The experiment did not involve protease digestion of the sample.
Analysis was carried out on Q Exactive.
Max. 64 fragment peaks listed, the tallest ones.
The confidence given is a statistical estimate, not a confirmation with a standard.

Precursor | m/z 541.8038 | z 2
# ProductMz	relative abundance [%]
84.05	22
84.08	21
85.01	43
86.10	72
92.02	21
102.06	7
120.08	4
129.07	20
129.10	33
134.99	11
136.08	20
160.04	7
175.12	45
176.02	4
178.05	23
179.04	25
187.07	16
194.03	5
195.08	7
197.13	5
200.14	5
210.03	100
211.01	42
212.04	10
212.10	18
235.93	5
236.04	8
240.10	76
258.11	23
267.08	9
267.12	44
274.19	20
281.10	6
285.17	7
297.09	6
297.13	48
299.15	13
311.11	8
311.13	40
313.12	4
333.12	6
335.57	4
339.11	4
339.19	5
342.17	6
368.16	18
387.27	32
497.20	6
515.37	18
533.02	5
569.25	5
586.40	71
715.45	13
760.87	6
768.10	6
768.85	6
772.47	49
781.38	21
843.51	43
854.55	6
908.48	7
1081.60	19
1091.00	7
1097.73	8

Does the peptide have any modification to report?
Yes, record cyclisation to pyroglutamate on the N-terminus.

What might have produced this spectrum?
1) (-17.03)-QQAGEAKIVR (confidence 99%)

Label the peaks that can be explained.
175.12 y1; 274.19 y2; 387.27 y3; 515.37 y4; 586.40 y5; 715.45 y6; 772.47 y7; 843.51 y8; 240.10 b2; 311.13 b3; 368.16 b4; 497.20 b5; 908.48 b9; 84.05 a1; 212.10 a2; 129.07 int AG; 187.07 int GE; 200.14 int AK; 258.11 int AGE; 84.08 imm. K-NH3; 86.10 imm. L/I; 102.06 imm. E

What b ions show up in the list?
b2, b3, b4, b5 and b9.

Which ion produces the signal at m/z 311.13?
Peak m/z 311.13 -> b3: the first 3 residues (QQA), charge 1+.